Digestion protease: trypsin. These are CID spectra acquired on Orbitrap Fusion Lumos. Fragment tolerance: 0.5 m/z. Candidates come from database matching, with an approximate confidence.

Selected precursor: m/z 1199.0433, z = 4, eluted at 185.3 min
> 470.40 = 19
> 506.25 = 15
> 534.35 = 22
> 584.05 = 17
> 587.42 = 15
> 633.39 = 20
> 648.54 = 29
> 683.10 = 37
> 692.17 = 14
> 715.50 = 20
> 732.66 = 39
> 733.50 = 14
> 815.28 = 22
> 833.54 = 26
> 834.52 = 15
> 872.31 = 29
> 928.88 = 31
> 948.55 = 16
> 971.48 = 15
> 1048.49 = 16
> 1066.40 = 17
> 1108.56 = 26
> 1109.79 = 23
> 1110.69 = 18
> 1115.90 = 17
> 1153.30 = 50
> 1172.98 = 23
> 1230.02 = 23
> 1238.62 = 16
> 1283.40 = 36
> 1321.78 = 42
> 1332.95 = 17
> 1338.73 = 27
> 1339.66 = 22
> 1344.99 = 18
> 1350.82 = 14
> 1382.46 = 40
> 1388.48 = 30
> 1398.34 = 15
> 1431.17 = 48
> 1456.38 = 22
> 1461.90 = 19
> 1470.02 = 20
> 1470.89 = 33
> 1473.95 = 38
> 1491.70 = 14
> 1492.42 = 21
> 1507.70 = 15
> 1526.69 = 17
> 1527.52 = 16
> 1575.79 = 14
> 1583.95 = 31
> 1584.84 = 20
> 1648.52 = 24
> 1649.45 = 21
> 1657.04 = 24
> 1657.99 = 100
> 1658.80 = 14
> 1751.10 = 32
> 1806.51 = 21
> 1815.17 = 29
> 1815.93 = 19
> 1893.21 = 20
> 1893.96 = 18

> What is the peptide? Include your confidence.
#1 [+229.1629]-DIEQHSAGVESVFNIC[+57.0215]DVLLHDSDAC[+57.0215]ANETEC[+57.0215]DSIQQTTR, confident, 99%

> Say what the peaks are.
470.40 = b6++, 534.35 = b8++, 584.05 = b9++, 587.42 = b3, 633.39 = y5, 648.54 = b10++, 692.17 = b11++, 715.50 = b4, 833.54 = y7, 872.31 = b14++, 928.88 = b15++, 948.55 = y8, 1066.40 = b17++, 1108.56 = y9, 1115.90 = b18++, 1338.73 = y11, 1339.66 = y11 iso1, 1398.34 = b23++, 1470.02 = y25++, 1491.70 = b25++, 1657.04 = y28++

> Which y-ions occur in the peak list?
y5, y7, y8, y9, y11, y25 and y28.

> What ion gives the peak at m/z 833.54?
m/z 833.54, ion y7, the last 7 residues (SIQQTTR), charge 1+.